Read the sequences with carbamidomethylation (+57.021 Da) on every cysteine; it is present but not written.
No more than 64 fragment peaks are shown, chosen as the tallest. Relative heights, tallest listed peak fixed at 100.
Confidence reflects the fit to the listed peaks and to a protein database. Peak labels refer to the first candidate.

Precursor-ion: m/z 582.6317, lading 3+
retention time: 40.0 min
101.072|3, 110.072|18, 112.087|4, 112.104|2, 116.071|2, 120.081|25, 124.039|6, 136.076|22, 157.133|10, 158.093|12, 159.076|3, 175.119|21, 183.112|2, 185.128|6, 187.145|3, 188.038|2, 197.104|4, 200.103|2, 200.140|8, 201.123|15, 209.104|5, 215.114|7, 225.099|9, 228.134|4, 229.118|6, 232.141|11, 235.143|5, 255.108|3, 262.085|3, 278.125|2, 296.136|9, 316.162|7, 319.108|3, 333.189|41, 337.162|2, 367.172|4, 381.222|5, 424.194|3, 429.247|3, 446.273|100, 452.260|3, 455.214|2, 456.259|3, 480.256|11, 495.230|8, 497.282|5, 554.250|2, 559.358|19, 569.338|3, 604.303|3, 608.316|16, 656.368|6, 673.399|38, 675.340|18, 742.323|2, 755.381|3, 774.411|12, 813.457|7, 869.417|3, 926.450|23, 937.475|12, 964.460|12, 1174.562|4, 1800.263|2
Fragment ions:
Imm-Q	101.072
Imm-H	110.072
Imm-R-NH3	112.087
Imm-F	120.081
a2	157.133
y1-NH3	158.093
int(AS)	159.076
y1	175.119
b2	185.128
int(SH-CO)	197.104
int(AQ)	200.103
int(NL-CO)	200.140
int(HA)	209.104
y2-NH3	215.114
int(SH)	225.099
int(NL)	228.134
y2	232.141
int(M(+15.99)N)	262.085
int(ASH-H2O)	278.125
int(ASH)	296.136
y3-NH3	316.162
int(NGM(+15.99))	319.108
y3	333.189
int(HAQ)	337.162
int(ASHA)	367.172
int(SHAQ)	424.194
y4-NH3	429.247
y4	446.273
a5	452.260
b9-NH3²⁺	455.214
b5	480.256
y5	559.358
b6	608.316
y6-NH3	656.368
y6	673.399
b7	755.381
y8-CH4SO	813.457
b9	926.450
Potential peptides:
#1 IASHAQFNGM(+15.99)NLLTGR - 0.50
#2 IASHAQFNGM(+15.99)NILTGR - 0.50
Measured neutral mass: 1744.873 Da

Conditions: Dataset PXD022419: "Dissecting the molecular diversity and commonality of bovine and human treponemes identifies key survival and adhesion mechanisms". The enzyme used for digestion was trypsin. The peptides were measured on Q Exactive.